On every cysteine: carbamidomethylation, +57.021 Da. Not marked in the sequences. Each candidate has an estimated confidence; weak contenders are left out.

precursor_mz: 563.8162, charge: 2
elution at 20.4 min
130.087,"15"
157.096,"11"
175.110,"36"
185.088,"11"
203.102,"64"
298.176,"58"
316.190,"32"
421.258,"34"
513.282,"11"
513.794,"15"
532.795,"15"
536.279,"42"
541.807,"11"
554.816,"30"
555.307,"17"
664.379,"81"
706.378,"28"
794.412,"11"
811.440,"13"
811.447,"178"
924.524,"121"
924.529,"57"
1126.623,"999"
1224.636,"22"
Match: TTIFKDFVR (near certain)
Elemental formula: C53H83N13O14
Error: -0.4 ppm
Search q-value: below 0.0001
Precursor neutral mass: 1125.618 Da
Order not fixed by the main ion series: F7-R9
Fragment annotation: 175.110 = a2; 203.102 = b2; 298.176 = b3-H2O; 316.190 = b3; 421.258 = y3; 513.282 = y8^2; 536.279 = y4; 554.816 = precursor-H2O^2; 555.307 = precursor-NH3^2; 664.379 = y5; 706.378 = b6; 794.412 = y6-NH3; 811.447 = y6; 924.529 = y7; 1126.623 = precursor

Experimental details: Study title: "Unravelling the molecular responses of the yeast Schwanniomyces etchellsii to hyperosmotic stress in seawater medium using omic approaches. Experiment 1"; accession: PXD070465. Conditions of this sample: organism: Schwanniomyces etchellsii; strain: CECT 11406; material: yeast cells. Digestion was done with trypsin. The data come from TripleTOF 6600+.